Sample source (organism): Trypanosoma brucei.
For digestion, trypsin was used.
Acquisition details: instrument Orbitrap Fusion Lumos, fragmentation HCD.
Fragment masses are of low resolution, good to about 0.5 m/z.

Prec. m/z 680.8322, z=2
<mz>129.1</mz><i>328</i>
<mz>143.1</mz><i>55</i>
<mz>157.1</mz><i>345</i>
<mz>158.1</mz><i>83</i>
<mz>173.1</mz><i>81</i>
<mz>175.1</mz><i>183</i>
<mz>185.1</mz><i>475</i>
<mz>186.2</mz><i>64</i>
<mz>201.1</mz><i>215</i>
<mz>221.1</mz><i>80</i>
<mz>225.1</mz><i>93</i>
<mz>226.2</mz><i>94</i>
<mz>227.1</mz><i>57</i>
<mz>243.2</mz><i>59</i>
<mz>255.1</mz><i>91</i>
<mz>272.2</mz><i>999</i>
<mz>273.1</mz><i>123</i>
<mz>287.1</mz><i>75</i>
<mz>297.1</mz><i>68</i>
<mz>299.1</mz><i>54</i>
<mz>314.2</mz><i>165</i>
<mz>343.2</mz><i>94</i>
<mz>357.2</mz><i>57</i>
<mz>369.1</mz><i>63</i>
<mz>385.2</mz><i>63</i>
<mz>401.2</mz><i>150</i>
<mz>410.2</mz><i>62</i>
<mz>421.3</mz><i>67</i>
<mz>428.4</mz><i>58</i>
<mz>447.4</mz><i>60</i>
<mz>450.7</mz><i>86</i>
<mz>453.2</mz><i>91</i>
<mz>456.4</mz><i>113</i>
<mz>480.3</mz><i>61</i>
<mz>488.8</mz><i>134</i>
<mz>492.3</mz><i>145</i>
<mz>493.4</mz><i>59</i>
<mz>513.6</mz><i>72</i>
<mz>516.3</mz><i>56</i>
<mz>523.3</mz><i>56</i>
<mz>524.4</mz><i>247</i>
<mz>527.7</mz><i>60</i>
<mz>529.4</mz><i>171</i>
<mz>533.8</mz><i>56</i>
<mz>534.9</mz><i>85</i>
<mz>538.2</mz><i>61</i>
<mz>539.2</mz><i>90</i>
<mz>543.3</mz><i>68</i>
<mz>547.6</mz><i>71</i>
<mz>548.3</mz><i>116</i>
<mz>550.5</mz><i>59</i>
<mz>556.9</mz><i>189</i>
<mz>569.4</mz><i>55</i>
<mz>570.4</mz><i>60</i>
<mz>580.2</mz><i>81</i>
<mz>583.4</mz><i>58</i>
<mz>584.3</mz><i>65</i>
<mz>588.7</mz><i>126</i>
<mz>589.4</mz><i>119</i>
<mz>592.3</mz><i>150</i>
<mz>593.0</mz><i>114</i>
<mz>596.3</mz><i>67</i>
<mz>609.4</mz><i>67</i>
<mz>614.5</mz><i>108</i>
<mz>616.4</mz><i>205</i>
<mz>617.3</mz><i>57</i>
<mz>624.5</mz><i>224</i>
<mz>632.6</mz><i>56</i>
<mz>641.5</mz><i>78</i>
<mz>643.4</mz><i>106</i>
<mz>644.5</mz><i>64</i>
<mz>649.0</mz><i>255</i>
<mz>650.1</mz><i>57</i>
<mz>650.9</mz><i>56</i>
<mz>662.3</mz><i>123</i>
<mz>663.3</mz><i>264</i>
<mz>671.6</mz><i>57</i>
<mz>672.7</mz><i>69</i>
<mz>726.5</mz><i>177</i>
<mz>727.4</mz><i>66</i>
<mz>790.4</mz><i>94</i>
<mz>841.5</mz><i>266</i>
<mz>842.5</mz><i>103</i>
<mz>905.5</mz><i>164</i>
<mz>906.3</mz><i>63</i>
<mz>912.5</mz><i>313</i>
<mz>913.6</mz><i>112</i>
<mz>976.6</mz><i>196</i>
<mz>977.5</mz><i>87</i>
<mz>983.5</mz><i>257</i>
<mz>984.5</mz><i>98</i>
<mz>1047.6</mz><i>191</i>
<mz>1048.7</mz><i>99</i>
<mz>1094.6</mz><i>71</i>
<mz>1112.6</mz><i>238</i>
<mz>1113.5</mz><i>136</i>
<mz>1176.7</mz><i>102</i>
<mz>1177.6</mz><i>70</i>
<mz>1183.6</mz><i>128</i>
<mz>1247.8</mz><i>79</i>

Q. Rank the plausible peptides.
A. IAEAADM(ox)NKEPR (0.99)

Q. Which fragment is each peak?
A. 272.2 = y2, 185.1 = b2, 157.1 = a2 or y1-H2O, 524.4 = y9++, 624.5 = y11++, 976.6 = y8, 1047.6 = y9, 175.1 = y1, 529.4 = y4, 314.2 = b3, 905.5 = y7, 401.2 = y3, 488.8 = y8++, 456.4 = b5, 643.4 = y5, 1176.7 = y10, 1048.7 = y9 M+1, 790.4 = y6, 255.1 = y2-NH3, 453.2 = y7++, 977.5 = y8 M+1, 1247.8 = y11, 1177.6 = y10 M+1, 543.3 = a6, 385.2 = b4, 906.3 = y7 M+1, 428.4 = a5, 357.2 = a4

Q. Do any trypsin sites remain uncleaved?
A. Missed cleavage count: 1; located after K9.

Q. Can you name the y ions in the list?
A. y1, y2, y3, y4, y5, y6, y7, y8, y9, y10 and y11.

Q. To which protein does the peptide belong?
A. Paraflagellar rod component (Tb10.6k15.0810, Q38A18), residues 595 to 606.

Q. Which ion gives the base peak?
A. That's y2 at m/z 272.2, in other words the last 2 residues (PR), charge 1+.